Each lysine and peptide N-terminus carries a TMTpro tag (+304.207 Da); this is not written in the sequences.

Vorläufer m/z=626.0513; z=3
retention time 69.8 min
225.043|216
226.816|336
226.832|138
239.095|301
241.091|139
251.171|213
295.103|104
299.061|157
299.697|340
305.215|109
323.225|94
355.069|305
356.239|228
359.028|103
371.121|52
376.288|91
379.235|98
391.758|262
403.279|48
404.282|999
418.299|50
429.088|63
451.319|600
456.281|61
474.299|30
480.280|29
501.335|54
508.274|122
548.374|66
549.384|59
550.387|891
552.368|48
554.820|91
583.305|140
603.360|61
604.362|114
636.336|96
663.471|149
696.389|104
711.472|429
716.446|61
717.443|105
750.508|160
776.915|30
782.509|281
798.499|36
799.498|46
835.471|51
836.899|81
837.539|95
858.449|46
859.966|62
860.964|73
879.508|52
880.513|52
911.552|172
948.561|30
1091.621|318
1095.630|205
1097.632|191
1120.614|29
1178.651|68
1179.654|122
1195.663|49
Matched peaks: intact tag (305.215), a1 (376.288), internal PPLA (379.235), b1 (404.282), y1 (451.319), y6-H2O 2+ (474.299), b2 (501.335), internal PPLAE (508.274), y2 (550.387), internal PPLAEQ (636.336), y3 (663.471), b4 (711.472), y4 (750.508), b5 (782.509), y5 (837.539), b6 (911.552), y6-NH3 (948.561), b9-H2O (1195.663)
Best match: VPPLAEQSSIVK
Match probability: 99%
Other candidates: none found
Theoretical neutral mass: 1875.1326 Da; Bonds covered: 10 of 11; Species: Bdellovibrio bacteriovorus; Residues whose order the peaks leave open: P3-L4

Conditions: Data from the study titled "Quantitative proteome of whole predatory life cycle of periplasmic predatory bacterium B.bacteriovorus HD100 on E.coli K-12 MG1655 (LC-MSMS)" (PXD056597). The biological material was derived from Bdellovibrio bacteriovorus HD100. Recorded for this sample: strain: HD100 and K-12 MG1655; material: cell pellet; genotype: wild type; medium: Ca/HEPES buffer. Protease used: trypsin. Recorded on Orbitrap Fusion Lumos.